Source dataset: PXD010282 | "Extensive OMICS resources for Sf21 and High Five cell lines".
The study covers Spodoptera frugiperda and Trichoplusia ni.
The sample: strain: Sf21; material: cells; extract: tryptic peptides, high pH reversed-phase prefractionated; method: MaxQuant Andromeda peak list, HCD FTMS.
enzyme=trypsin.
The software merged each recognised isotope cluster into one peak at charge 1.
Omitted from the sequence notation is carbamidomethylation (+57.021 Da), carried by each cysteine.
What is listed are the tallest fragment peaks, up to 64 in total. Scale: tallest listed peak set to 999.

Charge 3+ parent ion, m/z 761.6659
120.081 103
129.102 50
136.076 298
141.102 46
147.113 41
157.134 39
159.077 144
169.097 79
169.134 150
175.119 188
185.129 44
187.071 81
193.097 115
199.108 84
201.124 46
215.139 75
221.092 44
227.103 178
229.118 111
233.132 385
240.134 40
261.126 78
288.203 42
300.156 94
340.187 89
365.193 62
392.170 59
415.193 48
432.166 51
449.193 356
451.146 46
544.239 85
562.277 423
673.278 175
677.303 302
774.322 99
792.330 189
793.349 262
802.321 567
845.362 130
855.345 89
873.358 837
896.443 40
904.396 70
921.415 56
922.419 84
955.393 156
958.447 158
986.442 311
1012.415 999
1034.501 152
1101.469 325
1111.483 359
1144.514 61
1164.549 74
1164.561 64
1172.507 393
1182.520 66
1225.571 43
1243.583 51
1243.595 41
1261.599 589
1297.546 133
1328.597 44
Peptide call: REEEEEALN[+0.9840]AVGYDDIGGCR - near certain
Modified residues: deamidation on N9
Elemental formula: C92H143N27O39S
Calculated mass: 2281.9757 Da
Mass error: +0.1 ppm
Intensity explained: 72%
Backbone bonds with an ion: 16 of 19
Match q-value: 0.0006
Order not fixed by the main ion series: R1-E3, G18-C19
Fragment annotation:
- y9, 1012.415
- b7, 873.358
- b6, 802.321
- y5, 562.277
- b10, 1172.507
- y10, 1111.483
- y4, 449.193
- b9, 1101.469
- b8, 986.442
- y6, 677.303
- Y immonium, 136.076
- y7, 792.330
- y1, 175.119
- b5, 673.278
- a8, 958.447
- y8, 955.393
- int(N[+0.9840]A-28), 159.077
- y12, 1297.546
- a7, 845.362
- int(GY-28), 193.097
- int(LN[+0.9840]), 229.118
- y7-18, 774.322
- int(ALN[+0.9840]), 300.156
- b7-18, 855.345
- b4, 544.239
- int(N[+0.9840]A), 187.071
- y11, 1182.520
- a10, 1144.514
- y3, 392.170
- y4-17, 432.166
- b3, 415.193
- int(GYDD), 451.146
- int(LN[+0.9840]-28), 201.124
- b12, 1328.597
- int(GY), 221.092
- int(AL), 185.129
- int(AL-28), 157.134